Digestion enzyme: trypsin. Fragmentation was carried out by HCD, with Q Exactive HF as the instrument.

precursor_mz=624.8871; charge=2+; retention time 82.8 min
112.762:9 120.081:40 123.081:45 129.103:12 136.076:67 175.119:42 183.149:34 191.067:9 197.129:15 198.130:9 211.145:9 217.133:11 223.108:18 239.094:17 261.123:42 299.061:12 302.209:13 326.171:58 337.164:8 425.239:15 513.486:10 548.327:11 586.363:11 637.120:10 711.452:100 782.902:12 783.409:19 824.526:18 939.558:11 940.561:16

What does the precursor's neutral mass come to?
1247.760 Da; that is (m/z − 1.00728) times 2.

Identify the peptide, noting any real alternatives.
VPIDIPVVQIR
Posterior probability: 0.99

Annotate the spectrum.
{"y1": 175.119, "b2": 197.129, "int(PID)": 326.171, "b4": 425.239, "y6": 711.452, "y7": 824.526, "y8": 939.558}

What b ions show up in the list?
b2 and b4.

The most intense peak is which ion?
Ion y6 is the peak at m/z 711.452: the last 6 residues (PVVQIR), charge 1+.

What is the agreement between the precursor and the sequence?
m/z (calc) = 624.8874; error = -0.4 ppm.

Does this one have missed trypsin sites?
None.